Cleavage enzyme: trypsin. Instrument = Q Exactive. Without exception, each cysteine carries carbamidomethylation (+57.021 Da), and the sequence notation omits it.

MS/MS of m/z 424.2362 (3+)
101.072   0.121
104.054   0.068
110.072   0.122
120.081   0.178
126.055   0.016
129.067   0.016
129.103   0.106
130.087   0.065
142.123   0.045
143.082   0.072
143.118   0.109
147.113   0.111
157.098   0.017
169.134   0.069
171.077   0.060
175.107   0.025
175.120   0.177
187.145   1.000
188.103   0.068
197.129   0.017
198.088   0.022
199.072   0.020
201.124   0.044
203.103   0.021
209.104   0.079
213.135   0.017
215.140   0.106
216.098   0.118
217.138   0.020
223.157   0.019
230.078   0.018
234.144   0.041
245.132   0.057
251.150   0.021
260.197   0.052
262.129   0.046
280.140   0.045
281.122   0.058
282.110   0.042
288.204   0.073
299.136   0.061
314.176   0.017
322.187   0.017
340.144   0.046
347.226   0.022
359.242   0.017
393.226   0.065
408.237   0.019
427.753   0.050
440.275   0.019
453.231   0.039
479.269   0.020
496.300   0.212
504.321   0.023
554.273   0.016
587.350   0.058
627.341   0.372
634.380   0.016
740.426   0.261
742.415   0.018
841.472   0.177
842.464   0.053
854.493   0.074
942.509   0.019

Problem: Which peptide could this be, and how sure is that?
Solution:
1. TLNTTLMAHIR, probability 99%

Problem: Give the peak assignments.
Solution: 104.054 M immonium | 110.072 H immonium | 175.107 TT-CO internal | 175.120 y1+ | 187.145 a2+ | 188.103 NT-CO internal | 197.129 b2-H2O+ | 198.088 NT-H2O internal | 203.103 TT internal | 209.104 AH internal | 213.135 y3++ | 215.140 b2+ | 216.098 NT internal | 217.138 LM-CO internal | 223.157 HI-CO internal | 245.132 LM internal | 251.150 HI internal | 288.204 y2+ | 314.176 y5++ | 322.187 AHI internal | 340.144 MAH internal | 408.237 y3-NH3+ | 453.231 LMAH internal | 479.269 y4-NH3+ | 496.300 y4+ | 627.341 y5+ | 740.426 y6+ | 841.472 y7+

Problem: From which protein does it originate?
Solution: dynamin GTPase (NCU09808, Q7SDJ3), residues 300 to 310.

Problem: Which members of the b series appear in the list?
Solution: b2.

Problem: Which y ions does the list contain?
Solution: y1, y2, y3, y4, y5, y6 and y7.

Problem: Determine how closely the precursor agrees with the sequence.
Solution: Calculated m/z 424.2361 implies an error of +0.3 ppm.